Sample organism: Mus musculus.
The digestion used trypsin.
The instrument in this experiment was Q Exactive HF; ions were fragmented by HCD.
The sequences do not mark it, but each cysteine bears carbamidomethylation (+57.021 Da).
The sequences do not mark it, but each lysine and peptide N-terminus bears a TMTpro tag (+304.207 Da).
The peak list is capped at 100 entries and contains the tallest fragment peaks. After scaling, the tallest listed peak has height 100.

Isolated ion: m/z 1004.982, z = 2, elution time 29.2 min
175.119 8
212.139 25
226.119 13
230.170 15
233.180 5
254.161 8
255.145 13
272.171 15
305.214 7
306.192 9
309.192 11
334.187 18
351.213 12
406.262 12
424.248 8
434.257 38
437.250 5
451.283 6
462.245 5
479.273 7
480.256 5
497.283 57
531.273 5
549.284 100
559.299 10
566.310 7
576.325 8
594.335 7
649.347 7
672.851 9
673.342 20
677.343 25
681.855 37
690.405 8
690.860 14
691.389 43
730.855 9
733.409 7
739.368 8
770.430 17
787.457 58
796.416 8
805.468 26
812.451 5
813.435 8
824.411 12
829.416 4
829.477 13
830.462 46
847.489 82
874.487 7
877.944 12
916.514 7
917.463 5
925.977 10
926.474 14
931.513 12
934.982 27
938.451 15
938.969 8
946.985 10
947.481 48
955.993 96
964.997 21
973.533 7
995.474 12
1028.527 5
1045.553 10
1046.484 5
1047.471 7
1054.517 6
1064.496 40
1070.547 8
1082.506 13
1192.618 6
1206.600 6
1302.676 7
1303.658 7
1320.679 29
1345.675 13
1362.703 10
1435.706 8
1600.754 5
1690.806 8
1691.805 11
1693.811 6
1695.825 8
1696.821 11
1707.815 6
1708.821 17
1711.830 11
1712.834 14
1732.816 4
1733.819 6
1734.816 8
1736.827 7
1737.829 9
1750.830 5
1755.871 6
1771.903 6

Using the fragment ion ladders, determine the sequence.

With m/z 1004.982 and charge 2+, the precursor has a neutral mass of 2007.949 Da.

y series from the C-terminal end, starting value H2O + H+ (19.018):
y1 175.119: +156.101 = R
y2 272.171: +97.052 = P
y4 497.283: +225.112 = a gap consistent with P + Q
y(n) 847.489: +350.206 = residues not identified by this step
Subtract the last y ion from the whole peptide (MH+): 1161.47 = residues not identified by this step

The b series goes from the N-terminus, and its starting value is a proton (1.007):
b1 434.257: +433.250 = E with the terminal +304.21
b2 549.284: +115.027 = D
b3 677.343: +128.059 = Q
b4 824.411: +147.068 = F
b5 938.451: +114.040 = N
b6 995.474: +57.023 = G

From b 995.474, y 847.489 and the neutral mass: 167.00 = S(+79.97)

These singly charged ions give only part of the sequence: EDQFNGS[+79.9663]{350.206}{225.112}PR.

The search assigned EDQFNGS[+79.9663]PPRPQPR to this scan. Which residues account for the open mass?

350.206 Da is PPR, whose residues add up to 350.207.
225.112 Da is PQ, whose residues add up to 225.111.
The whole peptide comes to 2007.949 Da, against 2007.949 measured.

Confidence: 0.99
Labelled peaks: {"175.119": "y1", "226.119": "internal PQ", "254.161": "y2-H2O", "255.145": "y2-NH3", "272.171": "y2", "305.214": "tag ion", "351.213": "internal PPR", "406.262": "a1", "424.248": "y7++", "434.257": "b1", "479.273": "y4-H2O", "480.256": "y4-NH3", "497.283": "y4", "531.273": "b2-H2O", "549.284": "b2", "576.325": "internal PPRPQ", "649.347": "a3", "677.343": "b3", "681.855": "y12-H3PO4++", "733.409": "y6-NH3", "739.368": "y13-H3PO4++", "796.416": "a4", "824.411": "b4", "830.462": "y7-NH3", "847.489": "y7", "916.514": "y8-H3PO4", "938.451": "b5", "955.993": "precursor-H3PO4++", "973.533": "y9-H3PO4", "995.474": "b6", "1064.496": "b7-H3PO4", "1362.703": "y12-H3PO4"}